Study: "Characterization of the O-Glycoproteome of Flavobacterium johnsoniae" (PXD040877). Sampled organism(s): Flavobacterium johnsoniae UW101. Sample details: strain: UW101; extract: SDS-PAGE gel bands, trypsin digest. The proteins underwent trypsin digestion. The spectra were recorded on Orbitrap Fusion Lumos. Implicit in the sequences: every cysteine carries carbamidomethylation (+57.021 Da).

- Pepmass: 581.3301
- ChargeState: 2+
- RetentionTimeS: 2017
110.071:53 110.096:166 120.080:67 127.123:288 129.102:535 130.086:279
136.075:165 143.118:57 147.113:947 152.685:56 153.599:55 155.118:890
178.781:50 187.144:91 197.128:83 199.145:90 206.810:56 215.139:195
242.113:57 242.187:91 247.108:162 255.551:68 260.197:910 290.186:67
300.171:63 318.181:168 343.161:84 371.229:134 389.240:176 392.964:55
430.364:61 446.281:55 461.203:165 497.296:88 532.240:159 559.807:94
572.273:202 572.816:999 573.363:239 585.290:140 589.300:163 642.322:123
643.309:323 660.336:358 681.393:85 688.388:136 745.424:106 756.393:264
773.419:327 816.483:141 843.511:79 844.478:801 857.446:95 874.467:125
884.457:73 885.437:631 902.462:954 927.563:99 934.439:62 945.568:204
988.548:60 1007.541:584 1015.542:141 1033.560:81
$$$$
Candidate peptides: {"[Delta:H(2)C(2)]-KYGVDALEIK": 0.90}
Mods: an acetaldehyde adduct on the N-terminus | Calculated mass: 1160.6441 Da | Bonds covered: 8 of 9 | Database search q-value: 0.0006 | Organism: Flavobacterium johnsoniae
Annotated peaks: 127.12 -> a1 | 129.10 -> y1-H2O | 130.09 -> y1-NH3 | 136.08 -> imm Y | 147.11 -> y1 | 155.12 -> b1 | 242.19 -> y2-H2O | 260.20 -> y2 | 290.19 -> a2 | 300.17 -> b2-H2O | 318.18 -> b2 | 343.16 -> int. GVDA | 371.23 -> y3-H2O | 389.24 -> y3 | 572.27 -> b5-NH3 | 572.82 -> parent-NH3++ | 573.36 -> y5 | 589.30 -> b5 | 642.32 -> b6-H2O | 643.31 -> b6-NH3 | 660.34 -> b6 | 688.39 -> y6 | 745.42 -> a7 | 756.39 -> b7-NH3 | 773.42 -> b7 | 844.48 -> y8 | 874.47 -> a8 | 884.46 -> b8-H2O | 885.44 -> b8-NH3 | 902.46 -> b8 | 1007.54 -> y9 | 1015.54 -> b9